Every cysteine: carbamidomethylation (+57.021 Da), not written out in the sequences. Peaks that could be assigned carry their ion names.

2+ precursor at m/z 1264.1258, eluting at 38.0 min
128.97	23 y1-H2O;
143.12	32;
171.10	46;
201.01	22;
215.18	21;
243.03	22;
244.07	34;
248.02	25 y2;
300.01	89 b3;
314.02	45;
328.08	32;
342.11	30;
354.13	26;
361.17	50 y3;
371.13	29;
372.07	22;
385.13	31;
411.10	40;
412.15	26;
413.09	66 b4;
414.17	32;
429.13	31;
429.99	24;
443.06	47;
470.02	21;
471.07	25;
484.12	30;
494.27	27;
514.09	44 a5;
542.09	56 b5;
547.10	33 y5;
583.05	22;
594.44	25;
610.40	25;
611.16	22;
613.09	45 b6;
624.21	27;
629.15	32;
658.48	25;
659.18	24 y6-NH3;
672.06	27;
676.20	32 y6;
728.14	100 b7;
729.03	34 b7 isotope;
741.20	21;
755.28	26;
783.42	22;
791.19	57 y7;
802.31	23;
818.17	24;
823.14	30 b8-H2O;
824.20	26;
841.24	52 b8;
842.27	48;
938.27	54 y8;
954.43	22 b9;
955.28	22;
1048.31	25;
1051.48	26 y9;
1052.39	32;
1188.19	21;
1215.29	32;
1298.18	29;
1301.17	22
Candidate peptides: {"VAELEADILDDEYLFDESVLTK": 0.99}
Elemental formula: C113H175N23O42 | Calculated monoisotopic mass: 2526.2265 Da | Precursor mass error: +4.2 ppm | Matched intensity: 40% | Source protein: RNA helicase (l(2)37Cb, Q9VIZ3)

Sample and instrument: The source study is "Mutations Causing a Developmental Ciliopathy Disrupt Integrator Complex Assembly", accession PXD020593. Species in the dataset: Drosophila melanogaster and Homo sapiens. Conditions of this sample: strain: S2. Enzyme used for proteolysis: trypsin. Spectrometer: Orbitrap Fusion. Fragment m/z values are accurate only to about 0.5.